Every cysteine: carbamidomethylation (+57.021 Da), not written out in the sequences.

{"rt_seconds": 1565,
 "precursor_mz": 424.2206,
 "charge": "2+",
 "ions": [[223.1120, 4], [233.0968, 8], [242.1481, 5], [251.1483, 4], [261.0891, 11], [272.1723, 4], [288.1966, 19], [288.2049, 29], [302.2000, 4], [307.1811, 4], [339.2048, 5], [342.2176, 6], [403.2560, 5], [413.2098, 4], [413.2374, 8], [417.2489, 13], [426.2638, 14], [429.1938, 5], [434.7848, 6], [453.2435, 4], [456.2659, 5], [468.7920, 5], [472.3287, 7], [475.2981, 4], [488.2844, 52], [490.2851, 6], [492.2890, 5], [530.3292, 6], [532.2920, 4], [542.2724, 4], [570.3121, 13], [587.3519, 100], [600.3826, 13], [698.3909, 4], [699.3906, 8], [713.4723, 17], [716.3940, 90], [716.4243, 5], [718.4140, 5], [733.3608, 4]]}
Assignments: [(288.2049, "y2"), (417.2489, "y3"), (488.2844, "y4"), (587.3519, "y5"), (716.3940, "y6"), (261.0891, "b2"), (698.3909, "y6-H2O"), (233.0968, "a2"), (413.2374, "int VAEL")]
Putative peptide: MEVAELR
Posterior probability: 99%
Chemical formula: C35H62N10O12S
Calculated monoisotopic mass: 846.4269 Da
Mass error: -0.3 ppm
Explained intensity: 60%
Bond coverage: 5 of 6
Protein: Uncharacterized protein (CCNA_02030, A0A0H3C9N2)
Location: 69-75
Species: Caulobacter vibrioides
Stretches of unproven order: L6-R7

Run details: Sample from Caulobacter vibrioides NA1000. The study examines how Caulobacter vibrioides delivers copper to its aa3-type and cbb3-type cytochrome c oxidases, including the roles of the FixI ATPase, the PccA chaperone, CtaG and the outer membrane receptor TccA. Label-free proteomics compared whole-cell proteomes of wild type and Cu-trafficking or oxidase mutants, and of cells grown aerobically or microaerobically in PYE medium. The sample: strain: NA1000; material: whole cells. Digestion enzyme: trypsin. Tandem mass spectra were obtained on timsTOF Pro.